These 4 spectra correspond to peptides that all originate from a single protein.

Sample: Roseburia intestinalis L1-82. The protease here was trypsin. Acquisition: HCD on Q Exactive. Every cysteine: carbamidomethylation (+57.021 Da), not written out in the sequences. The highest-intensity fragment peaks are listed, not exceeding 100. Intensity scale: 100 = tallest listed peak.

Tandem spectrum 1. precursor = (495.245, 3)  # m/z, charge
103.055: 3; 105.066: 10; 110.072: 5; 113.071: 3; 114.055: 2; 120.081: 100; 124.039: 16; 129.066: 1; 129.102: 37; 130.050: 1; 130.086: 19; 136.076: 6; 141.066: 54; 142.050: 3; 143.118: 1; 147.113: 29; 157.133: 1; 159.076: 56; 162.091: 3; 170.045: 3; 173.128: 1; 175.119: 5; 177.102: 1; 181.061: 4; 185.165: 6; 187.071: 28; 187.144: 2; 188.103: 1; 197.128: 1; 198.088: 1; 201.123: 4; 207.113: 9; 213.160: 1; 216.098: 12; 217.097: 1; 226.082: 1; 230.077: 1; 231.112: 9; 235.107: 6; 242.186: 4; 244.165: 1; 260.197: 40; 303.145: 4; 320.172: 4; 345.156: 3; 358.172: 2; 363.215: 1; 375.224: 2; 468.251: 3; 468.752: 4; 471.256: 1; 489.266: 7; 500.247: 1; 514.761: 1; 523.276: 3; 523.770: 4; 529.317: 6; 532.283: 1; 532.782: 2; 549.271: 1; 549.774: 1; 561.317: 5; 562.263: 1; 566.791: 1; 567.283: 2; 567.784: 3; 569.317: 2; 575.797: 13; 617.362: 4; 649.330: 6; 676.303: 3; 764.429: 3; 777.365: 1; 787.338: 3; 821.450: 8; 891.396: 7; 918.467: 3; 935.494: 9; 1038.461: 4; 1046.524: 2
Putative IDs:
1. GEFSQNGFKNDLK - firm, 99%
Annotated peaks: 120.08 [imm. F], 159.08 [a2], 260.20 [y2], 129.10 [y1-H2O], 147.11 [y1], 187.07 [b2], 130.09 [y1-NH3], 575.80 [y10²⁺], 216.10 [internal SQ], 935.49 [y8], 207.11 [internal FS-CO], 821.45 [y7], 489.27 [y4], 649.33 [y11²⁺], 235.11 [internal FS], 523.77 [y9-NH3²⁺], 242.19 [y2-H2O], 617.36 [y5], 468.25 [y8²⁺], 918.47 [y8-NH3], 523.28 [y9-H2O²⁺], 764.43 [y6], 567.78 [y10-NH3²⁺+i], 375.22 [y3], 567.28 [y10-NH3²⁺], 1046.52 [y9-NH3], 358.17 [internal KND], 532.28 [y9²⁺], 217.10 [internal FS-H2O], 230.08 [internal ND], 198.09 [internal SQ-H2O], 566.79 [y10-H2O²⁺], 188.10 [internal SQ-CO], 471.26 [y4-H2O]

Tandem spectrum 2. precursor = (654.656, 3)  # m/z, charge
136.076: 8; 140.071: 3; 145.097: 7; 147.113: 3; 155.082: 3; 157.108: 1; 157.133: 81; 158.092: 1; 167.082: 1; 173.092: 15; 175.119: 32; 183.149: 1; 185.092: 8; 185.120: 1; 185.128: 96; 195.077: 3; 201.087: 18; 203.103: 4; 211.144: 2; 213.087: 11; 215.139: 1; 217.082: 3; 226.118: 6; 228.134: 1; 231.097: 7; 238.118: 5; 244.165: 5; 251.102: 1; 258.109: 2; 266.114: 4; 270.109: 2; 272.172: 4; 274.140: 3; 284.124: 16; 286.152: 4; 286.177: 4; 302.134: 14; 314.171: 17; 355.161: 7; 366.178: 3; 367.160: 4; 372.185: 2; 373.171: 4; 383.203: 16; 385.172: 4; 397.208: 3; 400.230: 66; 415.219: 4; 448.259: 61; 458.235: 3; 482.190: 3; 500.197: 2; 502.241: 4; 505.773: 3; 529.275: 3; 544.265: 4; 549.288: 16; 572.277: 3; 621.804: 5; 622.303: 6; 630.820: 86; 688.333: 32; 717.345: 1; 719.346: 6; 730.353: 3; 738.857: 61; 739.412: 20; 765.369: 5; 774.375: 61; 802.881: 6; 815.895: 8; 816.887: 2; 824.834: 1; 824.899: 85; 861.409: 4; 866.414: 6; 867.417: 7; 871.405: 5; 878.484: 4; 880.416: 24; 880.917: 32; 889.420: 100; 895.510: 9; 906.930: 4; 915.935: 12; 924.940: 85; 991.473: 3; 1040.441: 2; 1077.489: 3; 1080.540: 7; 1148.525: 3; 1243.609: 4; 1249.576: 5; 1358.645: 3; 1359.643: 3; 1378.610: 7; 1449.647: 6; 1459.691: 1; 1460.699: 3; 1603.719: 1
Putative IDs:
1. IAETATDYSDRPLEPQR - firm, 99%
Annotated peaks: 889.42 [y15²⁺], 185.13 [b2], 630.82 [y10²⁺], 924.94 [y16²⁺], 824.90 [y14²⁺], 157.13 [a2], 400.23 [y3], 774.38 [y13²⁺], 448.26 [y7²⁺], 738.86 [y12²⁺], 880.92 [y15-H2O²⁺+i], 688.33 [y11²⁺], 175.12 [y1], 880.42 [y15-H2O²⁺], 739.41 [y6], 201.09 [internal AE], 314.17 [b3], 383.20 [y3-NH3], 284.12 [internal AET-H2O], 549.29 [y9²⁺], 173.09 [internal TA], 302.13 [internal AET], 915.94 [y16-H2O²⁺], 213.09 [internal ET-H2O], 895.51 [y7], 815.90 [y14-H2O²⁺], 136.08 [imm. Y], 231.10 [internal ET], 145.10 [internal TA-CO], 355.16 [internal EPQ], 1080.54 [y9-NH3], 622.30 [y10-NH3²⁺], 226.12 [internal PQ], 765.37 [y13-H2O²⁺], 203.10 [internal ET-CO], 373.17 [internal AETA], 878.48 [y7-NH3], 286.18 [a3], 415.22 [b4], 1243.61 [y10-NH3], 286.15 [y2-NH3], 505.77 [y8²⁺], 217.08 [internal TD], 529.28 [y4], 397.21 [b4-H2O], 155.08 [internal TA-H2O], 274.14 [internal TAT], 211.14 [internal PL], 1459.69 [y12-NH3], 158.09 [y1-NH3], 717.35 [b13²⁺], 183.15 [internal PL-CO], 157.11 [y1-H2O], 251.10 [internal YS]

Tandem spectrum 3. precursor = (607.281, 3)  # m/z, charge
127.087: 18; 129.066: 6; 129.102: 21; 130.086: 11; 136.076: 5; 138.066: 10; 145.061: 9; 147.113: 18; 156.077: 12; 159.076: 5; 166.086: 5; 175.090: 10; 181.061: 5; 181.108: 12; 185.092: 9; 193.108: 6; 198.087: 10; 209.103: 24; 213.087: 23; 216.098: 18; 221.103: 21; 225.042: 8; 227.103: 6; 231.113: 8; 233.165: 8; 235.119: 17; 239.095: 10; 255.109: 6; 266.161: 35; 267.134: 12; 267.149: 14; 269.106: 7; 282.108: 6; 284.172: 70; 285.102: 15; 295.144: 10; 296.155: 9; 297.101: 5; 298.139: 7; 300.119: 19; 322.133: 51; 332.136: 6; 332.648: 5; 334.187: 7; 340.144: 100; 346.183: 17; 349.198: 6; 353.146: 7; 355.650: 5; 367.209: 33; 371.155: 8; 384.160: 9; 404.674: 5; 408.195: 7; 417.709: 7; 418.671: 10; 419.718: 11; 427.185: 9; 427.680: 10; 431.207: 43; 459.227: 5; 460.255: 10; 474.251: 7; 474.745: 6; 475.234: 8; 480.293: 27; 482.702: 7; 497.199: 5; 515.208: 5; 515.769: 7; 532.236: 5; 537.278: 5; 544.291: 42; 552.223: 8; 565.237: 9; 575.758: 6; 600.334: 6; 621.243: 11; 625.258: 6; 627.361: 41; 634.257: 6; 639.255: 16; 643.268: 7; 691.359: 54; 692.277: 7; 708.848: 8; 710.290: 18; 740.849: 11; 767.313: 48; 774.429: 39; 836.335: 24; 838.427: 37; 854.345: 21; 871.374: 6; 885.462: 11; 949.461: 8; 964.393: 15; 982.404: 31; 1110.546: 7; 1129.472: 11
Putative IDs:
1. AMHPDSAGSQFFIM[Oxidation]HK - firm, 99%
Annotated peaks: 340.14 [b3], 284.17 [y2], 691.36 [y5], 322.13 [b3-H2O], 767.31 [b8], 431.21 [y3], 544.29 [y4], 627.36 [y5-CH4SO], 774.43 [y6-CH4SO], 838.43 [y6], 266.16 [y2-H2O], 367.21 [y3-CH4SO], 982.40 [b10], 480.29 [y4-CH4SO], 836.34 [b9-H2O], 213.09 [internal PD], 129.10 [y1-H2O], 854.35 [b9], 300.12 [internal PDS], 216.10 [internal SQ], 710.29 [b7], 147.11 [y1], 235.12 [internal HP], 346.18 [y5²⁺], 639.26 [b6], 285.10 [internal M[Oxidation]H], 964.39 [b10-H2O], 267.15 [internal FF-CO], 1129.47 [b11], 419.72 [y6²⁺], 130.09 [y1-NH3], 621.24 [b6-H2O], 740.85 [y13²⁺], 427.68 [b9²⁺], 418.67 [b9-H2O²⁺], 175.09 [a2], 295.14 [internal FF], 198.09 [internal SQ-H2O], 145.06 [internal GS], 384.16 [b8²⁺], 565.24 [b11²⁺], 185.09 [internal PD-CO], 708.85 [y13-CH4SO²⁺], 552.22 [b5], 475.23 [y7-NH3²⁺], 949.46 [y7-NH3], 371.16 [internal PDSA], 692.28 [b7-H2O], 269.11 [internal MH], 482.70 [b10-H2O²⁺], 408.20 [internal FIM[Oxidation]], 1110.55 [y9], 282.11 [internal PDS-H2O], 129.07 [internal AG], 515.21 [internal PDSAGS], 355.65 [b7²⁺], 159.08 [internal SA]

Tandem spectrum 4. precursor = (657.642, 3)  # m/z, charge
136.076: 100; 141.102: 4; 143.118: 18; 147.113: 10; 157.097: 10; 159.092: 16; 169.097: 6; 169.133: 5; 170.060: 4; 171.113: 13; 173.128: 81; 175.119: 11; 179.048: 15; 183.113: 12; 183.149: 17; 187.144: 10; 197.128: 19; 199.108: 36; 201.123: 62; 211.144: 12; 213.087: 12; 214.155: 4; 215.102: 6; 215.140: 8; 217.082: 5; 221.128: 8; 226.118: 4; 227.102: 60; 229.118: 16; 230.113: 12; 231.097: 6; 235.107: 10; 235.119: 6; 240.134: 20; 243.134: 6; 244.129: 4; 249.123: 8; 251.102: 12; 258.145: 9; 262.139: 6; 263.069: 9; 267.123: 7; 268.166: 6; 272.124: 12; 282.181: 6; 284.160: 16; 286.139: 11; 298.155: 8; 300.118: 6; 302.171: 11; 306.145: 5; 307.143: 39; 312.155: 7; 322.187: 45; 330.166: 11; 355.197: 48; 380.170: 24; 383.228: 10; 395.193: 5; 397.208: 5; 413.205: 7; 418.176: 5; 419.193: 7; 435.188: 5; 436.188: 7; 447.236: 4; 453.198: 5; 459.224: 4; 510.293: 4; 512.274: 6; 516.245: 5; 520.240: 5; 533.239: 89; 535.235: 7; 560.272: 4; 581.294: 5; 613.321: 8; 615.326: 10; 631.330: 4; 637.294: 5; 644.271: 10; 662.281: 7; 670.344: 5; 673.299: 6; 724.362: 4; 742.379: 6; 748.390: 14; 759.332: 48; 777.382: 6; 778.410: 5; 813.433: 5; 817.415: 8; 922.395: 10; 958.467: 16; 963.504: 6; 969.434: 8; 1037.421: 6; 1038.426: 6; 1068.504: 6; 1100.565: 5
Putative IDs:
1. TVTVETFGVDYPEPEKC - firm, 99%
Annotated peaks: 136.08 [imm. Y], 533.24 [y4], 173.13 [a2], 201.12 [b2], 227.10 [internal PE], 759.33 [y6], 355.20 [internal PEK], 307.14 [y2], 199.11 [internal PE-CO], 380.17 [y6²⁺], 240.13 [internal EK-H2O], 284.16 [b3-H2O], 229.12 [internal VE], 179.05 [y1], 183.11 [b2-H2O], 213.09 [internal ET-H2O], 272.12 [internal GVD], 302.17 [b3], 330.17 [internal TVE], 644.27 [y5-H2O], 383.23 [b4-H2O], 157.10 [internal GV], 922.40 [y7], 258.15 [internal EK], 221.13 [internal TF-CO], 249.12 [internal TF], 613.32 [b6-H2O], 817.42 [b8-H2O], 436.19 [y3], 419.19 [internal FGVD], 267.12 [y4²⁺], 312.16 [internal TVE-H2O], 662.28 [y5], 1038.43 [y8+i], 231.10 [internal ET], 215.10 [internal VD], 1037.42 [y8], 512.27 [b5-H2O], 581.29 [internal PEPEK], 453.20 [internal PEPE], 418.18 [y3-H2O], 306.15 [internal TFG], 435.19 [internal ETFG], 631.33 [b6]
Likely interfering peptide: VADLGVDM[Oxidation]LAAGIGNIHGKYPANWK (4+), giving 147.11 [y1], 171.11 [b2], 286.14 [b3], 447.24 [y3], 615.33 [y5], 670.34 [b7], 963.50 [y8], 1100.57 [y9]

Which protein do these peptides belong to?
Peptidyl-prolyl cis-trans isomerase (ppiB, C7G6M5).

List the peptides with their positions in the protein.
GEFSQNGFKNDLK (74-86), AMHPDSAGSQFFIMHK (97-112), IAETATDYSDRPLEPQR (137-153), TVTVETFGVDYPEPEKC (156-172).

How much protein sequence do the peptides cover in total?
In residues: 63 of 172, or 37%.